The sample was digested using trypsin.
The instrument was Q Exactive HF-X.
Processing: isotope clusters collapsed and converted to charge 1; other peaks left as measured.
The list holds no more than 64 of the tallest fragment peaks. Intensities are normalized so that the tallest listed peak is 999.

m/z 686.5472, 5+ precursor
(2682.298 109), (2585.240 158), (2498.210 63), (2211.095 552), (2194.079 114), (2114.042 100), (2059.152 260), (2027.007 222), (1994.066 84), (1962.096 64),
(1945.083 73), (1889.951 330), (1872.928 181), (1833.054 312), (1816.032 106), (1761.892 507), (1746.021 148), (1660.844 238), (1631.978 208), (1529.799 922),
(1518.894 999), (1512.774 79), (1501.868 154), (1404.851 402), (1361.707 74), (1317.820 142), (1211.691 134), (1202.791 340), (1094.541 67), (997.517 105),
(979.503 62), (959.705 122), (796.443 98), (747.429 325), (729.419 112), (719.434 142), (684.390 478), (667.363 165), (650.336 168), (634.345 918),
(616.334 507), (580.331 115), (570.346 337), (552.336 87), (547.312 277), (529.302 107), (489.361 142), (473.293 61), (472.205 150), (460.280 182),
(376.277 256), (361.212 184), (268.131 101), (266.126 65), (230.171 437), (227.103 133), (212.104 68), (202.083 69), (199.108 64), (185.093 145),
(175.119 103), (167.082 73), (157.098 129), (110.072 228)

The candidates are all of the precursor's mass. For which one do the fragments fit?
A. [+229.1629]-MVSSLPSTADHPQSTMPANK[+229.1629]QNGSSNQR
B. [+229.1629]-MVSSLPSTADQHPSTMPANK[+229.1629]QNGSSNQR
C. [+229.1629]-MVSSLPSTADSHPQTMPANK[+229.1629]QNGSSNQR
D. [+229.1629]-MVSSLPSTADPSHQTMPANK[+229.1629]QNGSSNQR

[+229.1629]-MVSSLPSTADPSHQTMPANK[+229.1629]QNGSSNQR, candidate D. Matched fragment ions of the b and y series: 14 for A, 14 for B, 15 for C and 17 for D.

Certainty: confident, 99%
Explained peaks: 110.072 imm H, 157.098 int PS-CO, 167.082 int PS-H2O, 175.119 y1, 185.093 int PS, 202.083 int SN, 230.171 tag ion, 266.126 int HQ, 361.212 b1, 460.280 b2, 472.205 int PSTAD, 529.302 b3-H2O, 547.312 b3, 616.334 b4-H2O, 634.345 b4, 719.434 a5, 729.419 b5-H2O, 747.429 b5, 1361.707 y10, 1512.774 y12-NH3, 1529.799 y12, 1660.844 y13, 1761.892 y14, 1872.928 y15-NH3, 1889.951 y15, 2027.007 y16, 2114.042 y17, 2194.079 y18-NH3, 2211.095 y18, 2498.210 y21, 2585.240 y22, 2682.298 y23